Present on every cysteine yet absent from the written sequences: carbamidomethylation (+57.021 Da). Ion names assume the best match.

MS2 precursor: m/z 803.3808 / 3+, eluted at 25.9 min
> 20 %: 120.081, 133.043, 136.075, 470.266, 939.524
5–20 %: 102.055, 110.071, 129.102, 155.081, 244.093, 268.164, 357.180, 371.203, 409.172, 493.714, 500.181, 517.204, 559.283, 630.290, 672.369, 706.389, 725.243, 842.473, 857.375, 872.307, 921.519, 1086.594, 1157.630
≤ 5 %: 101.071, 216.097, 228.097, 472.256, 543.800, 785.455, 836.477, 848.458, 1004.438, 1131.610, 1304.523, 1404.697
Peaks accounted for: [(939.524, "y9"), (120.081, "imm. F"), (470.266, "y9 2+"), (133.043, "imm. C(cam)"), (559.283, "y5"), (842.473, "y8"), (1086.594, "y10"), (244.093, "b2"), (672.369, "y6"), (129.102, "y1-H2O"), (357.180, "b3"), (371.203, "y3"), (1157.630, "y11"), (155.081, "int(PG)"), (102.055, "imm. E"), (268.164, "int(PGL)"), (921.519, "y9-H2O"), (110.071, "imm. H"), (517.204, "b4"), (500.181, "b4-NH3"), (630.290, "b5"), (857.375, "b8-H2O"), (472.256, "y4"), (1004.438, "b9"), (785.455, "y7"), (216.097, "a2"), (101.071, "a1"), (1404.697, "y13"), (543.800, "y10 2+"), (1304.523, "b12-H2O")]
Proposed peptide: QDICLGSTESCAFPGLISTHSK, 99%
Formula: C101H162N28O36S2
Monoisotopic mass: 2407.1148 Da
Matched intensity: 85%
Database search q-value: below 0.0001
Precursor neutral mass: 2407.121 Da
Order not shown by the fragments: Q1-D2, G6-E9, S10-C11, H20-K22

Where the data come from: Proteins were proteolysed with trypsin. Instrument for these spectra: Orbitrap Exploris 480.